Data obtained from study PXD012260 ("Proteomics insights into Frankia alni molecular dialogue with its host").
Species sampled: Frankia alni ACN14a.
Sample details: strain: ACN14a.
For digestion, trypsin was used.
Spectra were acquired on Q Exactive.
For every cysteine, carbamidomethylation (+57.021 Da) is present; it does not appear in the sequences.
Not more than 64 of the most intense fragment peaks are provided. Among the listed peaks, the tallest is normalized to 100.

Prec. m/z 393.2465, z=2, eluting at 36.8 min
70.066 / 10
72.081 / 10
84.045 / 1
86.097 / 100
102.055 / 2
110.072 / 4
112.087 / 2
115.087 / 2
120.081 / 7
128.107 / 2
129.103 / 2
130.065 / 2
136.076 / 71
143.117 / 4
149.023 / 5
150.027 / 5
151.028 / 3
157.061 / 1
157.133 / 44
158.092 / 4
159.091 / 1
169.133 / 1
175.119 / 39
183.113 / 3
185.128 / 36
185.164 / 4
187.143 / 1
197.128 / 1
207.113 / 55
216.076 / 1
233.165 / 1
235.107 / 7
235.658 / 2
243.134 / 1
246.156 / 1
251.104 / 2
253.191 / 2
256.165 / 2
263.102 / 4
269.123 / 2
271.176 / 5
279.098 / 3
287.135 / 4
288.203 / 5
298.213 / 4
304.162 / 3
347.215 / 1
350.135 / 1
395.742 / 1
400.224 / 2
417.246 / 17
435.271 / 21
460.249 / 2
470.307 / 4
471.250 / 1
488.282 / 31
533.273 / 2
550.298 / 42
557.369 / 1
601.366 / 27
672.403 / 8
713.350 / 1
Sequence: LALAIER 70%; ALLAELR 25%; LALALER 5%
Peak annotations, taking the likeliest candidate: 84.045 imm E-H2O, 86.097 imm L/I, 102.055 imm E, 112.087 imm R-NH3, 157.133 a2, 158.092 y1-NH3, 175.119 y1, 185.128 b2, 243.134 internal IE, 256.165 internal ALA, 287.135 y2-NH3, 298.213 b3, 304.162 y2, 417.246 y3, 488.282 y4, 601.366 y5, 672.403 y6